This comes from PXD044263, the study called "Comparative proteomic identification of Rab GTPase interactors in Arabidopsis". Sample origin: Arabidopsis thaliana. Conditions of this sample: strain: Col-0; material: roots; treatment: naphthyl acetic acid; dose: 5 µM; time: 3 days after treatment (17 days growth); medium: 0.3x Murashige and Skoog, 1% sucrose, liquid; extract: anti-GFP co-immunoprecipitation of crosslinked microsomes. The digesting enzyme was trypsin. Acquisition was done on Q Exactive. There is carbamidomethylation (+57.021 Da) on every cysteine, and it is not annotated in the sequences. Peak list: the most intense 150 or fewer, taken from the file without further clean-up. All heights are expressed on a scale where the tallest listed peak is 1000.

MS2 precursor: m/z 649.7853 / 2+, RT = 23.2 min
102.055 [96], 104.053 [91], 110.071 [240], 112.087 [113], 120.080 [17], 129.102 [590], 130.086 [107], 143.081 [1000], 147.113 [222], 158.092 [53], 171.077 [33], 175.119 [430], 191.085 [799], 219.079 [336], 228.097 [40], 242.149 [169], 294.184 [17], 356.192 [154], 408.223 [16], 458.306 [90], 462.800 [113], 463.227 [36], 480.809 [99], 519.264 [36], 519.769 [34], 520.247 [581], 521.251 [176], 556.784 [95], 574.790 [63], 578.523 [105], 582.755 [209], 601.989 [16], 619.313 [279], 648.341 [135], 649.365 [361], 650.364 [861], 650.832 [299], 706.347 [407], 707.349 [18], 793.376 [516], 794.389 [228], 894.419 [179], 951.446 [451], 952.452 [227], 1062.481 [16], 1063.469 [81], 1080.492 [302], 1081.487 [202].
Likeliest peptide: SMEGTSSVGNSSR
Match confidence: near certain, 99%
Mods: none
Formula: C48H83N17O23S
Mass error: -0.6 ppm
Explained intensity: 50%
Observed mass: 1297.556 Da
Peaks accounted for: immonium E 102.055 | immonium M 104.053 | immonium R-17 112.087 | y1-17 158.092 | y1 175.119 | a2 191.085 | b2 219.079 | y4 463.227 | y5 520.247 | y5 iso1 521.251 | y6 619.313 | y7 706.347 | y7 iso1 707.349 | y8 793.376 | y9 894.419 | y10 951.446 | y10 iso1 952.452 | y11-18 1062.481 | y11-17 1063.469 | y11 1080.492 | y11 iso1 1081.487